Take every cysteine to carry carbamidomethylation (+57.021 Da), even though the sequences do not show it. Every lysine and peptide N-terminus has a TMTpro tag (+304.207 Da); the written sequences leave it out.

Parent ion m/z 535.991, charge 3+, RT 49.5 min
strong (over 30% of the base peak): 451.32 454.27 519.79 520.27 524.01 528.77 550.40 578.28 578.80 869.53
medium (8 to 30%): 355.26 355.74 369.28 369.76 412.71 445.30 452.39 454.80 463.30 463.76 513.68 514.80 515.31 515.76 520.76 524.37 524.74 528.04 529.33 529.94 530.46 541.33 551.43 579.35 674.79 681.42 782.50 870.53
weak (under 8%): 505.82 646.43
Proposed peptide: VHPVSTMVK
Probability correct: 99%
Mods: only the fixed ones
Molecular formula: C60[13C]14H126N14[15N]4O18S
Theoretical neutral mass: 1604.9569 Da
Bonds covered: 6 of 8
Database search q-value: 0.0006
Protein: L-lactate dehydrogenase (LDHC, F6R1L3)
Location: 288-296
Species: Macaca mulatta
Observed mass: 1604.951 Da
Stretches of unproven order: V1-H2, P3-V4
Annotation: 369.28 [b4++], 412.71 [b5++], 451.32 [y1], 452.39 [y1 13C], 454.27 [b6-H2O++], 463.30 [b6++], 519.79 [b7-H2O++], 528.77 [b7++], 541.33 [b2], 550.40 [y2], 551.43 [y2 13C], 578.28 [b8++], 681.42 [y3], 782.50 [y4], 869.53 [y5], 870.53 [y5 13C]

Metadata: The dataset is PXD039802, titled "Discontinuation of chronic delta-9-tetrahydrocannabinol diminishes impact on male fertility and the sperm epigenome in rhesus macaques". Species sampled: Macaca mulatta. The sample: run type: fraction series; material: seminal fluid; mixed conditions: pre-THC, moderate THC, heavy THC and post-discontinuation samples plus pooled reference. Protein cleavage by trypsin. Instrument for these spectra: Orbitrap Fusion. Fragment m/z values are accurate only to about 0.5.